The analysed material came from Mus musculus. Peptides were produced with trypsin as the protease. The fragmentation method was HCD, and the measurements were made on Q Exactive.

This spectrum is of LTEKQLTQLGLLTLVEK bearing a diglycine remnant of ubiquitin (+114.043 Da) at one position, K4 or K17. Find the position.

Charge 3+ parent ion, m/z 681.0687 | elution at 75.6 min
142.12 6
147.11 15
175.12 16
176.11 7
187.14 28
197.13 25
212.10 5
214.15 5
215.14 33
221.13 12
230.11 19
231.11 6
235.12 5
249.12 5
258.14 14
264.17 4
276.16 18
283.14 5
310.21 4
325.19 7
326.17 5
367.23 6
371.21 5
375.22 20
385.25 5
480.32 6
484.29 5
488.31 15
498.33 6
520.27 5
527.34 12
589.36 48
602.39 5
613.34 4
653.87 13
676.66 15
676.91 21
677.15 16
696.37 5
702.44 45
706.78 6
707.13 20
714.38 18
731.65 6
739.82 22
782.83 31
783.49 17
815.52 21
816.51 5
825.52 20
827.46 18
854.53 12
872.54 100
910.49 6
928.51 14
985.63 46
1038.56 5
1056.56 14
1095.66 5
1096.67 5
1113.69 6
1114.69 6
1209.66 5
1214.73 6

The peptide is LTEK[GG]QLTQLGLLTLVEK, with the modification on K4. Supporting ion data: y5 at 589.36, y8 at 872.54 and y9 at 985.63. Fit: K4, not K17.

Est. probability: 0.99
Peak identities: y1 at 147.11 | a2 at 187.14 | b2-H2O at 197.13 | internal TQ-H2O at 212.10 | b2 at 215.14 | internal TQ at 230.11 | y2-H2O at 258.14 | y2 at 276.16 | b3-H2O at 326.17 | internal K[GG]Q at 371.21 | y3 at 375.22 | internal GLLT at 385.25 | y4 at 488.31 | b8-NH3++ at 520.27 | y5 at 589.36 | b5-H2O at 696.37 | y6 at 702.44 | b5 at 714.38 | y7 at 815.52 | b6 at 827.46 | y8-H2O at 854.53 | y8 at 872.54 | b7-H2O at 910.49 | b7 at 928.51 | y9 at 985.63 | b8-H2O at 1038.56 | b8 at 1056.56 | y10-NH3 at 1096.67 | y10 at 1113.69 | y10 M+1 at 1114.69 | y11 at 1214.73